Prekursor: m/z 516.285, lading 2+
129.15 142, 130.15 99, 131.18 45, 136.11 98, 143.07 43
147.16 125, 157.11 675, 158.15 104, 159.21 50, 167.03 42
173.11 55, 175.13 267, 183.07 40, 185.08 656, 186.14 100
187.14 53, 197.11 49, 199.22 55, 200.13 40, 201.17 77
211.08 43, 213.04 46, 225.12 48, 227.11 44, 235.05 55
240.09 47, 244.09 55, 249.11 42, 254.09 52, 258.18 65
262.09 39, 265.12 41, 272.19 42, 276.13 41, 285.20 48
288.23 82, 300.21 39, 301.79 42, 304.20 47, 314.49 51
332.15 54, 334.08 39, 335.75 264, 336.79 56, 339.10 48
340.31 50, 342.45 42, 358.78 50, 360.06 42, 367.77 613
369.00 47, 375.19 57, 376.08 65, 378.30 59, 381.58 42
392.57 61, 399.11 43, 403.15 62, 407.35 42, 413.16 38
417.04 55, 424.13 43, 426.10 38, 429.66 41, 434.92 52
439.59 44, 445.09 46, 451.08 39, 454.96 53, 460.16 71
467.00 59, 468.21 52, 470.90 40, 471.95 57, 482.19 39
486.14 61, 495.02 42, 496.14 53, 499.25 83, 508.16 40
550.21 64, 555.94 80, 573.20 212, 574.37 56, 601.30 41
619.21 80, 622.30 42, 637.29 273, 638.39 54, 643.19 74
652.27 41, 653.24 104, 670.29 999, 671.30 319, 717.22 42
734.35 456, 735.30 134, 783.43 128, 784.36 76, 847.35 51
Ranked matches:
* ALLPSM[Oxidation]VER, probability 0.99
Modified residues: oxidation on M6
Intensity explained: 34%
Source protein: Dehydrogenase/reductase SDR family member 7B (Dhrs7b, Q5RJY4)
Labelled peaks:
- a2 or y1-H2O, 157.11
- b2-H2O, 167.03
- y1, 175.13
- b2, 185.08
- y2, 304.20
- y6++, 367.77
- y3, 403.15
- y4, 550.21
- y5, 637.29
- y5 iso1, 638.39
- y6, 734.35
- y6 iso1, 735.30
- y7, 847.35

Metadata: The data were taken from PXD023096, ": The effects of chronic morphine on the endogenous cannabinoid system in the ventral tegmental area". Material from Rattus norvegicus was analysed. Sample details: strain: Sprague Dawley; material: ventral tegmental area tissue; extract: RIPA lysate, SDS-PAGE in-gel trypsin digest. The mass spectrometer used for acquisition was Orbitrap Fusion Lumos. Fragment m/z values are accurate only to about 0.5.